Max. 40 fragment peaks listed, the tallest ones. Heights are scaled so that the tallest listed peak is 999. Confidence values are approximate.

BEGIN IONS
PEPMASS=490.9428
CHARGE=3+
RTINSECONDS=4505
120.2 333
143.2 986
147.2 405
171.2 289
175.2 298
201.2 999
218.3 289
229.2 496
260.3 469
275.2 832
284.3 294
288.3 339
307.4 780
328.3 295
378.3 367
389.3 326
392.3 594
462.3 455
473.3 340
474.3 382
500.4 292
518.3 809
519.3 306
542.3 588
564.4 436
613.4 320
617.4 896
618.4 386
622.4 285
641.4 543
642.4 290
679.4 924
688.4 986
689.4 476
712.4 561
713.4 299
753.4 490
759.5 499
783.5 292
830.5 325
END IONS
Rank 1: GIDK[Carbamidomethyl]AVAAAVEELK
ID confidence: 75%
Next best: [Carbamidomethyl]-GIDKAVAAAVEELK (prob. 5%); another sequence or form (prob. 20%)
The peaks do not settle the modification site.
Observed mass: 1469.807 Da
Annotation under the best match:
* 143.2 = a2
* 147.2 = y1
* 171.2 = b2
* 260.3 = y2
* 389.3 = y3
* 392.3 = b8^2
* 500.4 = y4-18
* 518.3 = y4
* 519.3 = y4 iso1
* 542.3 = b5
* 617.4 = y5
* 618.4 = y5 iso1
* 641.4 = b6
* 642.4 = b6 iso1
* 688.4 = y6
* 689.4 = y6 iso1
* 712.4 = b7
* 713.4 = b7 iso1
* 759.5 = y7
* 783.5 = b8
* 830.5 = y8

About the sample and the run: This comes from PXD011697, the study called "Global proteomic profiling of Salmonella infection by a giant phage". The sample: organism: Salmonella enterica serovar Typhimurium; material: cells; medium: M9CA medium with glucose. The protein sample was treated with trypsin for digestion. Measured on Orbitrap Fusion Lumos. Fragment tolerance: 0.5 m/z.